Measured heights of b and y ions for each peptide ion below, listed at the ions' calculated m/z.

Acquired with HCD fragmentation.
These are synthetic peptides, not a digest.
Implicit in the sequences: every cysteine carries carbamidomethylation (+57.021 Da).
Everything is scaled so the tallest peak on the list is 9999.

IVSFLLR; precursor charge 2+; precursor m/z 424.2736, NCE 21
175.12 : 120 <y1>
213.16 : 2912 <b2>
274.68 : 9 <y4(2+)>
288.20 : 126 <y2>
300.19 : 224 <b3>
318.20 : 82 <y5(2+)>
367.73 : 86 <y6(2+)>
401.29 : 297 <y3>
447.26 : 24 <b4>
548.36 : 482 <y4>
560.34 : 19 <b5>
635.39 : 9999 <y5>
673.43 : 7 <b6>
734.46 : 1053 <y6>

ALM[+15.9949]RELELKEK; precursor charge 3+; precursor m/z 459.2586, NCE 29
147.11 : 864 <y1>
185.13 : 1422 <b2>
244.64 : 114 <b4(2+)>
259.17 : 862 <y4(2+)>
276.16 : 1276 <y2>
309.16 : 594 <b5(2+)>
323.69 : 118 <y5(2+)>
365.70 : 237 <b6(2+)>
380.23 : 411 <y6(2+)>
404.25 : 1180 <y3>
430.22 : 311 <b7(2+)>
488.26 : 132 <b4>
517.33 : 2386 <y4>
522.81 : 1028 <y8(2+)>
550.81 : 375 <b9(2+)>
596.32 : 9999 <y9(2+)>
615.33 : 433 <b10(2+)>
617.31 : 1472 <b5>
646.38 : 2201 <y5>
652.87 : 3393 <y10(2+)>
730.39 : 759 <b6>
759.46 : 420 <y6>
859.43 : 876 <b7>
888.50 : 93 <y7>
972.52 : 314 <b8>

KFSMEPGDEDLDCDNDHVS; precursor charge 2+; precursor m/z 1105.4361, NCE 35
276.17 : 4851 <b2>
342.18 : 6595 <y3>
363.20 : 3978 <b3>
457.20 : 1811 <y4>
494.24 : 2784 <b4>
571.25 : 2488 <y5>
623.29 : 9999 <b5>
846.30 : 4666 <y7>
892.39 : 2673 <b8>
961.33 : 3084 <y8>
1003.38 : 1810 <b17(2+)>
1074.42 : 1844 <y9>
1136.46 : 1567 <b10>
1364.57 : 1618 <b12>

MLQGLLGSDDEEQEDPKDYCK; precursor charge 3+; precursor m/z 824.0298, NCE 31
147.11 : 2051 <y1>
245.13 : 1376 <b2>
307.14 : 2141 <y2>
373.19 : 765 <b3>
430.21 : 1637 <b4>
470.21 : 2355 <y3>
543.30 : 834 <b5>
585.23 : 1603 <y4>
810.38 : 9999 <y6>
907.85 : 2101 <y15(2+)>
925.41 : 1638 <y7>
964.40 : 1985 <y16(2+)>
1049.45 : 956 <y18(2+)>
1054.45 : 1256 <y8>
1182.51 : 756 <y9>
1311.55 : 880 <y10>
1555.62 : 558 <y12>

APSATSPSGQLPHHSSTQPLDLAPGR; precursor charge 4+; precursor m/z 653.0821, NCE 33
165.10 : 613 <y3(2+)>
169.10 : 1639 <b2>
175.12 : 1000 <y1>
200.62 : 94 <y4(2+)>
232.14 : 259 <y2>
256.13 : 1361 <b3>
257.16 : 58 <y5(2+)>
327.17 : 1418 <b4>
329.19 : 5688 <y3>
400.23 : 5019 <y4>
419.74 : 3620 <y8(2+)>
428.21 : 774 <b5>
485.90 : 53 <b15(3+)>
513.31 : 5800 <y5>
514.91 : 64 <b16(3+)>
515.25 : 850 <b6>
548.60 : 377 <b17(3+)>
591.28 : 551 <b18(3+)>
616.31 : 92 <b13(2+)>
623.63 : 80 <b19(3+)>
628.34 : 9999 <y6>
684.84 : 198 <b14(2+)>
689.86 : 134 <y13(2+)>
699.03 : 74 <y20(3+)>
699.33 : 229 <b8>
699.67 : 187 <b21(3+)>
728.35 : 197 <b15(2+)>
741.43 : 1615 <y7>
756.35 : 75 <b9>
771.87 : 248 <b16(2+)>
785.40 : 109 <y23(3+)>
806.91 : 211 <y15(2+)>
822.39 : 583 <b17(2+)>
838.48 : 3567 <y8>
884.41 : 494 <b10>
886.42 : 1992 <b18(2+)>
997.49 : 279 <b11>
999.51 : 149 <y19(2+)>
1048.04 : 162 <y20(2+)>
1049.00 : 270 <b21(2+)>
1231.61 : 115 <b13>

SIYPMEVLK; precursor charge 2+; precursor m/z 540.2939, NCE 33
147.11 : 689 <y1>
201.12 : 3647 <b2>
260.20 : 586 <y2>
310.18 : 88 <y5(2+)>
358.70 : 3715 <y6(2+)>
359.27 : 868 <y3>
364.19 : 273 <b3>
440.24 : 1125 <y7(2+)>
461.24 : 53 <b4>
488.31 : 931 <y4>
592.28 : 681 <b5>
619.35 : 1532 <y5>
716.40 : 9999 <y6>
879.46 : 6122 <y7>

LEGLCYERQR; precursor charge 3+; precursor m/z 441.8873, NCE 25
175.12 : 172 <y1>
230.14 : 41 <y3(2+)>
243.13 : 895 <b2>
300.16 : 104 <b3>
303.18 : 48 <y2>
376.20 : 63 <y5(2+)>
456.21 : 314 <y6(2+)>
459.28 : 76 <y3>
512.75 : 265 <y7(2+)>
541.26 : 9999 <y8(2+)>
605.79 : 5576 <y9(2+)>

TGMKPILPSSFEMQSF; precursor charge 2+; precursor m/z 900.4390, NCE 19
159.08 : 50 <b2>
166.09 : 343 <y1>
253.12 : 984 <y2>
290.12 : 251 <b3>
381.18 : 1534 <y3>
418.21 : 858 <b4>
506.78 : 50 <b10(2+)>
512.22 : 991 <y4>
515.26 : 50 <b5>
580.31 : 74 <b11(2+)>
628.35 : 1952 <b6>
641.26 : 402 <y5>
644.83 : 2298 <b12(2+)>
710.35 : 1127 <b13(2+)>
741.43 : 9999 <b7>
755.88 : 290 <y13(2+)>
774.38 : 4511 <b14(2+)>
788.33 : 332 <y6>
817.90 : 4511 <b15(2+)>
821.40 : 341 <y14(2+)>
838.49 : 276 <b8>
849.92 : 56 <y15(2+)>
875.36 : 204 <y7>
925.52 : 546 <b9>
962.39 : 117 <y8>
1012.55 : 605 <b10>
1059.45 : 5805 <y9>
1159.62 : 846 <b11>
1172.53 : 1020 <y10>
1285.61 : 61 <y11>
1288.66 : 1756 <b12>
1382.67 : 809 <y12>
1419.70 : 2013 <b13>
1510.76 : 67 <y13>
1547.76 : 461 <b14>

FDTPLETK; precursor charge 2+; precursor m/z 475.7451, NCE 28
147.11 : 913 <y1>
248.16 : 2269 <y2>
263.10 : 9296 <b2>
294.17 : 2379 <y5(2+)>
344.70 : 1921 <y6(2+)>
364.15 : 1653 <b3>
377.20 : 1571 <y3>
490.29 : 1333 <y4>
587.34 : 9999 <y5>
688.39 : 8329 <y6>
803.41 : 4697 <y7>

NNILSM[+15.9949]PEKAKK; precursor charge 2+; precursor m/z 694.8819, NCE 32
147.11 : 960 <y1>
229.09 : 9999 <b2>
275.21 : 563 <y2>
342.18 : 5507 <b3>
346.24 : 632 <y3>
455.26 : 692 <b4>
467.75 : 181 <y8(2+)>
474.34 : 622 <y4>
524.30 : 337 <y9(2+)>
542.29 : 197 <b5>
580.84 : 658 <y10(2+)>
637.86 : 292 <y11(2+)>
689.33 : 146 <b6>
700.44 : 3200 <y6>
847.47 : 619 <y7>
934.50 : 3100 <y8>
1047.59 : 3950 <y9>
1114.56 : 218 <b10>
1160.67 : 846 <y10>